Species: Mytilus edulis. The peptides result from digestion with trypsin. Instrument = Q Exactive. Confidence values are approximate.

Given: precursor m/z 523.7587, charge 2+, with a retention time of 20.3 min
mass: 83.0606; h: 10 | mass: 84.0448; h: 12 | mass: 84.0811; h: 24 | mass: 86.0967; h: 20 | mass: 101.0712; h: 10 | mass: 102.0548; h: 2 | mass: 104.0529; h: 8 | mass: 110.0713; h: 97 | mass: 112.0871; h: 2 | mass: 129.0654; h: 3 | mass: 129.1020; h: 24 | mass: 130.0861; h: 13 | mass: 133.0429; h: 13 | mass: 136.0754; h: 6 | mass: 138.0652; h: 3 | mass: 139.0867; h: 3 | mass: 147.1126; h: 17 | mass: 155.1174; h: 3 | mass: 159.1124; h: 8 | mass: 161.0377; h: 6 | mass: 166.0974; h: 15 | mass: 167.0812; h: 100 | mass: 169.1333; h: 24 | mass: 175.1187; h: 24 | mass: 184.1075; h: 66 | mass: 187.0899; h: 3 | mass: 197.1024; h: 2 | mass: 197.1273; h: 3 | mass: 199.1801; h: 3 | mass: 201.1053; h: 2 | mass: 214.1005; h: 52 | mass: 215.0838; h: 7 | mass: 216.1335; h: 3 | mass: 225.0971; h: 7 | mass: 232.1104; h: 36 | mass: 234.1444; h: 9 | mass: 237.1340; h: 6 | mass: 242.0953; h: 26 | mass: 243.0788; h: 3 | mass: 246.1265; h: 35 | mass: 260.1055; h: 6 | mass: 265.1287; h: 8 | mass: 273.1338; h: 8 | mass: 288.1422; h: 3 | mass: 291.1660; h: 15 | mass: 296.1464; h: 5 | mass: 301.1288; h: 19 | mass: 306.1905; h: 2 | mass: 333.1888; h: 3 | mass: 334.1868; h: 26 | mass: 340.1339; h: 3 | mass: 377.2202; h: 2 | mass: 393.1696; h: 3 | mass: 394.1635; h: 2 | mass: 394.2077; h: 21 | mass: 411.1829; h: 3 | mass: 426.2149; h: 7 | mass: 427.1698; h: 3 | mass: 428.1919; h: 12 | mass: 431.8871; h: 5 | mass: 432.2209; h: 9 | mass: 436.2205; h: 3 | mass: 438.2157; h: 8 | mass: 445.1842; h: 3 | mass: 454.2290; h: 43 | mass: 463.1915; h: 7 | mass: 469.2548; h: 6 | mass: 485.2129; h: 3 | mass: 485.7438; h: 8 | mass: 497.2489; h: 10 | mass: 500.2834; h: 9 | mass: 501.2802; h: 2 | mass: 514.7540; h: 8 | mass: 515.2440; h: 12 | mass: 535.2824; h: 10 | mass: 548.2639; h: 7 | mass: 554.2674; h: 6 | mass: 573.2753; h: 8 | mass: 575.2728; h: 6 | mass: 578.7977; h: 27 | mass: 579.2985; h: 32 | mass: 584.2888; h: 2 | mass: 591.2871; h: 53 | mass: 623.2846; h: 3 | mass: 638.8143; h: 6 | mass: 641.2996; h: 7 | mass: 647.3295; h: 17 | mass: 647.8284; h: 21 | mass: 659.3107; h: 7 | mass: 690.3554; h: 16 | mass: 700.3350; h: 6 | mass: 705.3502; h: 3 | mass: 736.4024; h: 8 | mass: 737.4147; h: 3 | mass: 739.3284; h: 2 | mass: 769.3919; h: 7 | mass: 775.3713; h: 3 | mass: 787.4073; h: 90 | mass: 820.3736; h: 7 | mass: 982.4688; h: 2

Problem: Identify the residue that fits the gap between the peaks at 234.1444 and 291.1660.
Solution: The gap amounts to 57.0216; the matching residue is glycine (G) at residue mass 57.0215.

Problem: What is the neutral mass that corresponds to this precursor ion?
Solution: The calculation (m/z − 1.00728) × 2 returns 1045.503 Da.

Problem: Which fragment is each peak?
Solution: 84.04 (immonium Q-NH3), 84.08 (immonium K-NH3), 101.07 (a1), 104.05 (immonium M), 110.07 (immonium H), 129.10 (y1-H2O), 130.09 (y1-NH3), 136.08 (immonium Y), 147.11 (y1), 216.13 (y2-H2O), 232.11 (a2), 234.14 (y2), 242.10 (b2-H2O), 243.08 (b2-NH3), 260.11 (b2), 288.14 (b5-H2O++), 291.17 (y3), 296.15 (y5++), 334.19 (int PVH), 340.13 (b3-NH3), 394.21 (y7++), 436.22 (y4-H2O), 438.22 (b4-H2O), 445.18 (int HYGS), 454.23 (y4), 497.25 (int PVHY), 514.75 (prec-H2O++), 515.24 (prec-NH3++), 554.27 (int PVHYG), 573.28 (y5-H2O), 575.27 (b5-H2O), 591.29 (y5), 641.30 (int PVHYGS), 690.36 (y6), 739.33 (b6-NH3), 769.39 (y7-H2O), 787.41 (y7)

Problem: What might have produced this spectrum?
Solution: QMPVHYGSK (prob. 99%)

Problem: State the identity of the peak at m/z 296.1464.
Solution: mz=296.1464; ion=y5++; description=the last 5 residues (HYGSK), charge 2+